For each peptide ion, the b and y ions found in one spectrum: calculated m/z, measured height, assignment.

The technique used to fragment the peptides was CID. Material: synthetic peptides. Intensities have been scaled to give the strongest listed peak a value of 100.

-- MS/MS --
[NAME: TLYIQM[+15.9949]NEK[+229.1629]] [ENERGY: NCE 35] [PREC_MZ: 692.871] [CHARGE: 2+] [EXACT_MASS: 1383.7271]
mz=215.139 | I=3 | id=b2
mz=376.276 | I=27 | id=y1
mz=378.202 | I=23 | id=b3
mz=447.731 | I=14 | id=y5^2+
mz=491.286 | I=9 | id=b4
mz=504.273 | I=20 | id=y6^2+
mz=505.318 | I=13 | id=y2
mz=585.805 | I=100 | id=y7^2+
mz=619.345 | I=33 | id=b5
mz=642.347 | I=5 | id=y8^2+
mz=766.380 | I=41 | id=b6
mz=880.423 | I=4 | id=b7
mz=894.455 | I=48 | id=y5
mz=1007.539 | I=20 | id=y6
mz=1009.466 | I=10 | id=b8
mz=1170.603 | I=6 | id=y7

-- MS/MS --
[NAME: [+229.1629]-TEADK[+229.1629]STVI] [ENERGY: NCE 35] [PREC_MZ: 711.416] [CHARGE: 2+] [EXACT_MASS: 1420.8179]
mz=331.218 | I=3 | id=b1
mz=460.260 | I=9 | id=b2
mz=502.295 | I=7 | id=b5^2+
mz=531.298 | I=5 | id=b3
mz=546.311 | I=12 | id=y8^2+
mz=596.335 | I=31 | id=b7^2+
mz=646.325 | I=100 | id=b4
mz=776.508 | I=35 | id=y5
mz=891.535 | I=3 | id=y6
mz=962.572 | I=8 | id=y7
mz=1091.615 | I=5 | id=y8

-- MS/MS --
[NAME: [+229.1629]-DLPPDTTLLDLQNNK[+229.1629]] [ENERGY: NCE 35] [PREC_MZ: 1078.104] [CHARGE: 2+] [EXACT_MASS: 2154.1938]
mz=345.197 | I=44 | id=b1
mz=376.276 | I=5 | id=y1
mz=458.281 | I=59 | id=b2
mz=490.319 | I=5 | id=y2
mz=555.334 | I=12 | id=b3
mz=604.362 | I=14 | id=y3
mz=694.901 | I=3 | id=y10^2+
mz=732.420 | I=17 | id=y4
mz=767.414 | I=99 | id=b5
mz=800.941 | I=1 | id=y12^2+
mz=845.504 | I=94 | id=y5
mz=849.467 | I=100 | id=y13^2+
mz=868.461 | I=7 | id=b6
mz=906.009 | I=7 | id=y14^2+
mz=960.531 | I=32 | id=y6
mz=969.509 | I=6 | id=b7
mz=1082.593 | I=5 | id=b8
mz=1186.699 | I=12 | id=y8
mz=1195.677 | I=12 | id=b9
mz=1287.747 | I=12 | id=y9
mz=1310.704 | I=49 | id=b10
mz=1388.795 | I=95 | id=y10
mz=1423.788 | I=6 | id=b11
mz=1503.822 | I=6 | id=y11
mz=1551.847 | I=4 | id=b12
mz=1600.874 | I=18 | id=y12
mz=1665.890 | I=3 | id=b13
mz=1697.927 | I=68 | id=y13
mz=1779.933 | I=3 | id=b14
mz=1811.011 | I=12 | id=y14

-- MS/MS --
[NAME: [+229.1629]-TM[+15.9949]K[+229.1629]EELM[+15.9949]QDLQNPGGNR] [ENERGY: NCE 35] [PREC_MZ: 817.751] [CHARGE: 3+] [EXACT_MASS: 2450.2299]
mz=500.258 | I=40 | id=y5
mz=614.300 | I=20 | id=y6
mz=742.359 | I=20 | id=y7
mz=798.904 | I=100 | id=b9^2+
mz=855.443 | I=80 | id=y8
mz=976.497 | I=60 | id=b12^2+

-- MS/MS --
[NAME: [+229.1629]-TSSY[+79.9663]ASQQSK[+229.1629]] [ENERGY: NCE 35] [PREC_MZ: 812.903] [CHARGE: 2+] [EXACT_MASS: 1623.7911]
mz=331.218 | I=60 | id=b1
mz=376.276 | I=100 | id=y1
mz=403.732 | I=18 | id=y5^2+
mz=418.250 | I=34 | id=b2
mz=439.251 | I=1 | id=y6^2+
mz=463.308 | I=86 | id=y2
mz=505.282 | I=26 | id=b3
mz=560.766 | I=5 | id=y7^2+
mz=591.366 | I=53 | id=y3
mz=604.281 | I=5 | id=y8^2+
mz=719.425 | I=42 | id=y4
mz=748.312 | I=52 | id=b4
mz=806.457 | I=43 | id=y5
mz=819.349 | I=23 | id=b5
mz=877.494 | I=46 | id=y6
mz=906.381 | I=10 | id=b6
mz=1034.439 | I=43 | id=b7
mz=1120.524 | I=27 | id=y7
mz=1162.498 | I=45 | id=b8
mz=1207.556 | I=53 | id=y8
mz=1249.530 | I=19 | id=b9
mz=1294.588 | I=73 | id=y9

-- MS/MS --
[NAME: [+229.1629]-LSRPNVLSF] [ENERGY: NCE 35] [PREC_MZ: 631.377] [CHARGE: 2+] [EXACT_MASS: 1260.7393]
mz=253.118 | I=15 | id=y2
mz=342.224 | I=5 | id=b4^2+
mz=343.254 | I=13 | id=b1
mz=366.202 | I=2 | id=y3
mz=399.245 | I=22 | id=b5^2+
mz=430.286 | I=6 | id=b2
mz=448.779 | I=38 | id=b6^2+
mz=460.253 | I=2 | id=y8^2+
mz=505.321 | I=100 | id=b7^2+
mz=548.837 | I=99 | id=b8^2+
mz=579.314 | I=1 | id=y5
mz=586.387 | I=22 | id=b3
mz=676.366 | I=8 | id=y6
mz=683.440 | I=1 | id=b4
mz=797.483 | I=3 | id=b5
mz=832.468 | I=4 | id=y7
mz=896.552 | I=15 | id=b6
mz=919.500 | I=34 | id=y8
mz=1009.636 | I=23 | id=b7
mz=1096.668 | I=5 | id=b8

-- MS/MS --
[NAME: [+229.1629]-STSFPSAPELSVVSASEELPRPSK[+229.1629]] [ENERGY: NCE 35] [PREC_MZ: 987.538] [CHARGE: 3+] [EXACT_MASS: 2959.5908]
mz=317.202 | I=2 | id=b1
mz=376.276 | I=4 | id=y1
mz=407.261 | I=4 | id=y5^2+
mz=418.250 | I=7 | id=b2
mz=463.803 | I=15 | id=y6^2+
mz=505.282 | I=19 | id=b3
mz=528.324 | I=6 | id=y7^2+
mz=560.361 | I=11 | id=y3
mz=592.845 | I=1 | id=y8^2+
mz=636.361 | I=4 | id=y9^2+
mz=652.350 | I=49 | id=b4
mz=671.880 | I=3 | id=y10^2+
mz=715.396 | I=6 | id=y11^2+
mz=716.462 | I=6 | id=y4
mz=749.403 | I=2 | id=b5
mz=764.930 | I=13 | id=y12^2+
mz=813.514 | I=34 | id=y5
mz=814.464 | I=14 | id=y13^2+
mz=836.435 | I=15 | id=b6
mz=857.980 | I=9 | id=y14^2+
mz=907.472 | I=56 | id=b7
mz=914.523 | I=17 | id=y15^2+
mz=926.598 | I=13 | id=y6
mz=1004.525 | I=1 | id=b8
mz=1027.570 | I=54 | id=y17^2+
mz=1055.641 | I=11 | id=y7
mz=1063.089 | I=12 | id=y18^2+
mz=1106.605 | I=9 | id=y19^2+
mz=1133.568 | I=10 | id=b9
mz=1155.131 | I=100 | id=y20^2+
mz=1184.684 | I=6 | id=y8
mz=1201.126 | I=6 | id=b21^2+
mz=1228.665 | I=14 | id=y21^2+
mz=1246.652 | I=5 | id=b10
mz=1271.716 | I=23 | id=y9
mz=1293.168 | I=2 | id=b23^2+
mz=1322.705 | I=7 | id=y23^2+
mz=1333.684 | I=4 | id=b11
mz=1342.753 | I=11 | id=y10
mz=1429.785 | I=25 | id=y11
mz=1432.752 | I=3 | id=b12
mz=1528.853 | I=15 | id=y12
mz=1531.821 | I=5 | id=b13
mz=1627.922 | I=3 | id=y13
mz=1714.954 | I=4 | id=y14
mz=1905.964 | I=1 | id=b17